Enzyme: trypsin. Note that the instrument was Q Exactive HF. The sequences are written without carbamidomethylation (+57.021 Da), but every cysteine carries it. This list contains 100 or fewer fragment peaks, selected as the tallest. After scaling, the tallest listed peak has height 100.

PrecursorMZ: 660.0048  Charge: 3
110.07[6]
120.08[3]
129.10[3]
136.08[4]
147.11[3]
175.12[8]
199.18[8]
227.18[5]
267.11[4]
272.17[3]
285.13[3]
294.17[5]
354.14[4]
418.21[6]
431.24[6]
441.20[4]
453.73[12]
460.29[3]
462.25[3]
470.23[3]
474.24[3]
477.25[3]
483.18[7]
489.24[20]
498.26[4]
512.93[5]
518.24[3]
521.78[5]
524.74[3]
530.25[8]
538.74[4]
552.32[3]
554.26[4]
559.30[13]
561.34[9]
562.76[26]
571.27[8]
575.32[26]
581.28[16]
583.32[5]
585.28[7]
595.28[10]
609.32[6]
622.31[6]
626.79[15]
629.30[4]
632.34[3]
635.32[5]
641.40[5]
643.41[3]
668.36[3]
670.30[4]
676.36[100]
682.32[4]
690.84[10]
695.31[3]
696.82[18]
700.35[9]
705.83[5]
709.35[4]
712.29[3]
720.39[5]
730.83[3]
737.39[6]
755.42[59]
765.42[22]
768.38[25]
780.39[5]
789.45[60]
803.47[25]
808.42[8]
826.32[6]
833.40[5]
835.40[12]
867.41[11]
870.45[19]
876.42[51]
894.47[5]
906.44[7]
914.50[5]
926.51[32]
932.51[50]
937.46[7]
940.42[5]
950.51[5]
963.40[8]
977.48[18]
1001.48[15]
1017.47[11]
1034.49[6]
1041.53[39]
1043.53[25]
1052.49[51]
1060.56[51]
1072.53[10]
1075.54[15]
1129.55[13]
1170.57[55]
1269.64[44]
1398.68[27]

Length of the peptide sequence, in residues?
Length: 17 residues.

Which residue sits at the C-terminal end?
Arginine, i.e. R.

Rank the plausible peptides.
ILSEHEVEDHLTSIAER
Reliability: very high

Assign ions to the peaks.
110.07 -> imm. H, 175.12 -> y(1), 199.18 -> a(2), 227.18 -> b(2), 267.11 -> int. EH, 354.14 -> int. SEH, 575.32 -> y(5), 595.28 -> b(10)++, 622.31 -> y(16)+++, 635.32 -> y(11)++, 676.36 -> y(6), 690.84 -> y(12)-H2O++, 709.35 -> b(6), 768.38 -> y(13)++, 789.45 -> y(7), 808.42 -> b(7), 867.41 -> y(15)-H2O++, 876.42 -> y(15)++, 926.51 -> y(8), 937.46 -> b(8), 1034.49 -> b(9)-H2O, 1041.53 -> y(9), 1052.49 -> b(9), 1170.57 -> y(10), 1269.64 -> y(11), 1398.68 -> y(12)